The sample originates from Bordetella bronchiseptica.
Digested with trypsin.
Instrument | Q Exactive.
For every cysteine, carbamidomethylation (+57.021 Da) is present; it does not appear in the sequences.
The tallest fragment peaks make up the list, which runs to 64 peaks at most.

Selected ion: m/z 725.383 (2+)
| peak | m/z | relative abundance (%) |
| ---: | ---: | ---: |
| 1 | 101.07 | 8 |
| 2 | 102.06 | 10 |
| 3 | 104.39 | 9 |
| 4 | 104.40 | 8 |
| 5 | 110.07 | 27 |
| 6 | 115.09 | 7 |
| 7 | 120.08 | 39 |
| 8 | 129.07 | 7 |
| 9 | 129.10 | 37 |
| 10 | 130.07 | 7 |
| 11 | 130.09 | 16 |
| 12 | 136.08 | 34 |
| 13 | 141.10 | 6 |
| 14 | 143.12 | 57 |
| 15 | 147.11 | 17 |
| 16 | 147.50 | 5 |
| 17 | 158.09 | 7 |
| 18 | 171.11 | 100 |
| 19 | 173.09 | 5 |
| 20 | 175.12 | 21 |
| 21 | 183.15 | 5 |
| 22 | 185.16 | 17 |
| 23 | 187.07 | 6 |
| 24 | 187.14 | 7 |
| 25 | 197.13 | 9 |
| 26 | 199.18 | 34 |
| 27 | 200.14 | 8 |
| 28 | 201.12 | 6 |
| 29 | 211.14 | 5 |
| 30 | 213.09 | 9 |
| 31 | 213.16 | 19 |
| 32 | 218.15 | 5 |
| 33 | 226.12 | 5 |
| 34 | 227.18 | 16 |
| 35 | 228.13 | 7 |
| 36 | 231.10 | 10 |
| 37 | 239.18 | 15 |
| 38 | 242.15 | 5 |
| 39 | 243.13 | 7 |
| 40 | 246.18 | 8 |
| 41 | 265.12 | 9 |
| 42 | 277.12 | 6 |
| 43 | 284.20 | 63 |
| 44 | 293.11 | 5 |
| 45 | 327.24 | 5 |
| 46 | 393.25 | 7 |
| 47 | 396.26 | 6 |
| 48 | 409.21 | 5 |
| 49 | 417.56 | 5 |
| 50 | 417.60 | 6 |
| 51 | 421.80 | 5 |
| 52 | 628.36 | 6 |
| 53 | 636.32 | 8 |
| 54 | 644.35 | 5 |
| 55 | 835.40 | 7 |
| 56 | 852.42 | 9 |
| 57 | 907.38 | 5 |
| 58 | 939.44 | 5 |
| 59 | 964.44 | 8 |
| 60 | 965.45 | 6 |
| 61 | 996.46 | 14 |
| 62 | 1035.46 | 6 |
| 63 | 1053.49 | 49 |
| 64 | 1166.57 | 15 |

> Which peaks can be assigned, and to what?
102.06: E immonium; 120.08: F immonium; 129.10: y(1)-H2O; 130.09: y(1)-NH3; 143.12: a(2); 147.11: y(1); 171.11: b(2); 185.16: int(VL-CO); 199.18: int(LL-CO); 213.16: int(VL); 227.18: int(LL); 228.13: int(LGG); 246.18: y(2); 277.12: int(EF); 284.20: b(3); 393.25: y(3); 852.42: y(7); 939.44: y(8); 996.46: y(9); 1035.46: y(10)-H2O; 1053.49: y(10); 1166.57: y(11)

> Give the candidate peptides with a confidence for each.
AVLLGGSTDNEFVK (confidence 0.99)

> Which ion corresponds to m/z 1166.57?
The m/z 1166.57 peak is y(11), meaning the last 11 residues (LGGSTDNEFVK), charge 1+.

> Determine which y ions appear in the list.
y1, y2, y3, y7, y8, y9, y10 and y11.

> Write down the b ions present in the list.
b2 and b3.